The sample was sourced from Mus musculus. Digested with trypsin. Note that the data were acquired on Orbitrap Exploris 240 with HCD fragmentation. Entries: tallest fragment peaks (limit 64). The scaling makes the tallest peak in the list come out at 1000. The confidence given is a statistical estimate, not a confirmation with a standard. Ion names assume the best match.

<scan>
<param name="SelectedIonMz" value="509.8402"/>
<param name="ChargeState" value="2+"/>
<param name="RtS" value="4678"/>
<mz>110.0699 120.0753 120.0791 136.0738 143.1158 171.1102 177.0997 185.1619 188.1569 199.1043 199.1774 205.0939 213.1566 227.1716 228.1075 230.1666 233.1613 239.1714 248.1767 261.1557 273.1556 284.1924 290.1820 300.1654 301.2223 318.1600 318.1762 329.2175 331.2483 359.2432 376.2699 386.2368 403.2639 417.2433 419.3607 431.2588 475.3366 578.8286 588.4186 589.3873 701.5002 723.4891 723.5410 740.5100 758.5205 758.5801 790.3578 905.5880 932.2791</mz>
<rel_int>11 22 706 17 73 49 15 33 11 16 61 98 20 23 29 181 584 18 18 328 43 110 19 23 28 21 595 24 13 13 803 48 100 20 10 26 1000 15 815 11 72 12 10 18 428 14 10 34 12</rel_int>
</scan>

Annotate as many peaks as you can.
376.27 y1
475.34 y2
588.42 y3
701.50 y4
758.52 y5
905.59 y6
261.16 b2
318.18 b3
431.26 b4
359.24 y1-NH3
300.17 b3-H2O
233.16 a2
290.18 a3
403.26 a4
143.12 internal GL-CO
171.11 internal GL
177.10 internal FG-CO
185.16 internal LV-CO
199.18 internal LL-CO
205.09 internal FG
213.16 internal LV
227.17 internal LL
284.19 internal GLL
120.08 F immonium
230.17 whole tag

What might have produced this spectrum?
{"LFGLLVK(tmt)": "99%"}

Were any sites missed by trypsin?
No.

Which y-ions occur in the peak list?
y1, y2, y3, y4, y5 and y6.

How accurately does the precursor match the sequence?
The m/z should be 509.8467 in theory, so the error is -12.8 ppm.